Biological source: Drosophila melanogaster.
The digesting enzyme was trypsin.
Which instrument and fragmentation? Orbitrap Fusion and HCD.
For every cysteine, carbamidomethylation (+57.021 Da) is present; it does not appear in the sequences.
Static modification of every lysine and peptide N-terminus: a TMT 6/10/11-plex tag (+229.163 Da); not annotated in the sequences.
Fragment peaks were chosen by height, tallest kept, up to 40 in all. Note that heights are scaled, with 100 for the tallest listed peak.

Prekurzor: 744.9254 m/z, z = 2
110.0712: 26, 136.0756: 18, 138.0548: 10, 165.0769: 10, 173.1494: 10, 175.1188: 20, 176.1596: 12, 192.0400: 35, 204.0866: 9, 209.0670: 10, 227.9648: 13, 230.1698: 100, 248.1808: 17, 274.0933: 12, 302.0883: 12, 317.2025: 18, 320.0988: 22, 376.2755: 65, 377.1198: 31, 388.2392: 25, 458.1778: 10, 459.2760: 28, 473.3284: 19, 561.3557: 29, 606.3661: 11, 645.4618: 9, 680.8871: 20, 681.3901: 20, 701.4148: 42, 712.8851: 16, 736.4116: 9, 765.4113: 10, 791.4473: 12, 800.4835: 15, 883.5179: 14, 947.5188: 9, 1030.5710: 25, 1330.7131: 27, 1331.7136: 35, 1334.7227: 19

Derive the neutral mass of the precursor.
Multiplying (m/z − 1.00728) by 2 gives a neutral mass of 1487.836 Da.

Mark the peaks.
- y1+ +K, 376.28
- y3+ +TE, 606.37
- y6+ +GGA, 791.45
- y9+ +PAA, 1030.57
- b1+ +S, 317.20
- b2+ +A, 388.24
- b3+ +A, 459.28
- prec-NH3++, 736.41
- tag ion, 230.17

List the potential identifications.
SAAPAAGGATEK
Match confidence: 99%

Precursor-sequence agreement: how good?
The m/z calculates to 744.9248, so the error is +0.9 ppm.

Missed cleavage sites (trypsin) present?
Zero.

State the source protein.
Large ribosomal subunit protein uL10 (RpLP0, P19889), residues 282 to 293.

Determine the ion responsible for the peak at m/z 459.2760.
The peak at m/z 459.2760 belongs to b3+, i.e. the first 3 residues (SAA), charge 1+.